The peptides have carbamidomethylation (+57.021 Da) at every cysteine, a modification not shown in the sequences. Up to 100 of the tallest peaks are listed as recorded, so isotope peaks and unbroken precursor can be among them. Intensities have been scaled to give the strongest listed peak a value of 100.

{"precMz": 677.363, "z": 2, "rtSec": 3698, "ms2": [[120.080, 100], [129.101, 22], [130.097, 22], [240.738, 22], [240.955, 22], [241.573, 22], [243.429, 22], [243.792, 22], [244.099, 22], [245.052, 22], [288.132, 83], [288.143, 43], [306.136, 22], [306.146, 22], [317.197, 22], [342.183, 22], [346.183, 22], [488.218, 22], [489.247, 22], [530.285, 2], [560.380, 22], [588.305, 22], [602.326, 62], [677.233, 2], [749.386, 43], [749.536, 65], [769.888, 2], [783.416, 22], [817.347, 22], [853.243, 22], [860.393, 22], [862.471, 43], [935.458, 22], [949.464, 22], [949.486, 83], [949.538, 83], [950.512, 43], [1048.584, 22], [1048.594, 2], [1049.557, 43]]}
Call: ASFVSLFLGDAAR - 99%
Chemical formula: C62H96N16O18; Monoisotopic mass: 1352.7089 Da; Share of listed intensity explained: 40%
What each peak is: 317.197 y(3)+ | 489.247 y(5)+ | 602.326 y(6)+ | 749.386 y(7)+ | 862.471 y(8)+ | 949.486 y(9)+ | 1048.584 y(10)+ | 306.146 b(3)+ | 288.132 b(3)-H2O+ | 120.080 Imm-F

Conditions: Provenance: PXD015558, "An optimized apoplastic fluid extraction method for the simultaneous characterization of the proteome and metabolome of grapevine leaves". The sample was sourced from Vitis vinifera. Conditions of this sample: material: leaf apoplastic fluid; extract: apoplastic proteins, methanol/ammonium acetate precipitated, in-gel trypsin digest. The protease here was trypsin. Instrument used: TripleTOF 6600.